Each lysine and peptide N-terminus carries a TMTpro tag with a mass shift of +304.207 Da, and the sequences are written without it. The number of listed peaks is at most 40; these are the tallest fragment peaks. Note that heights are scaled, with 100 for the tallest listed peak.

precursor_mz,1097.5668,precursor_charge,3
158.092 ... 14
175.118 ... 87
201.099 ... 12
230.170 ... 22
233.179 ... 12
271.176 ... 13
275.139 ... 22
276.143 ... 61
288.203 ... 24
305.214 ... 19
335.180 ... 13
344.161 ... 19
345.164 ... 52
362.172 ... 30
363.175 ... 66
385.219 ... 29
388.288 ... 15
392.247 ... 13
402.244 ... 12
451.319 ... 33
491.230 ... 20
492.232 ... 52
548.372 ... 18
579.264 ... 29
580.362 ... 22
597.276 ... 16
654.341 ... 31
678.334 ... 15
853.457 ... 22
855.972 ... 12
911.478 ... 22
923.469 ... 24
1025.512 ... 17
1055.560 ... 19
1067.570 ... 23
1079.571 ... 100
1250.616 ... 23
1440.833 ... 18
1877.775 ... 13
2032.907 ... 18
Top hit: SFDLGSPKPGDETTPQGDSADEK (0.90)
PTMs: only the fixed ones
Calculated mass: 3289.6772 Da
Error: +0.4 ppm
Backbone bonds with an ion: 9 of 22
Protein's organism: Mus musculus
Observed mass: 3289.679 Da
Peak assignments:
158.092 ... 14 = unassigned
175.118 ... 87 = unassigned
201.099 ... 12 = unassigned
230.170 ... 22 = unassigned
233.179 ... 12 = unassigned
271.176 ... 13 = unassigned
275.139 ... 22 = unassigned
276.143 ... 61 = unassigned
288.203 ... 24 = unassigned
305.214 ... 19 = intact tag
335.180 ... 13 = unassigned
344.161 ... 19 = unassigned
345.164 ... 52 = unassigned
362.172 ... 30 = unassigned
363.175 ... 66 = unassigned
385.219 ... 29 = unassigned
388.288 ... 15 = unassigned
392.247 ... 13 = b1
402.244 ... 12 = unassigned
451.319 ... 33 = y1
491.230 ... 20 = unassigned
492.232 ... 52 = unassigned
548.372 ... 18 = unassigned
579.264 ... 29 = unassigned
580.362 ... 22 = y2
597.276 ... 16 = unassigned
654.341 ... 31 = b3
678.334 ... 15 = unassigned
853.457 ... 22 = y5
855.972 ... 12 = unassigned
911.478 ... 22 = b6
923.469 ... 24 = unassigned
1025.512 ... 17 = y7
1055.560 ... 19 = unassigned
1067.570 ... 23 = unassigned
1079.571 ... 100 = unassigned
1250.616 ... 23 = y9
1440.833 ... 18 = b8
1877.775 ... 13 = unassigned
2032.907 ... 18 = unassigned

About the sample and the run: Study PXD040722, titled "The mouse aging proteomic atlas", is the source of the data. The sample analysed here came from Mus musculus. Sample details: strain: C57BL/6J; genotype: wild type; mixed in run: ages 6, 15, 24 and 30 months. The protease used was trypsin. Mass spectrometer: Orbitrap Fusion Lumos.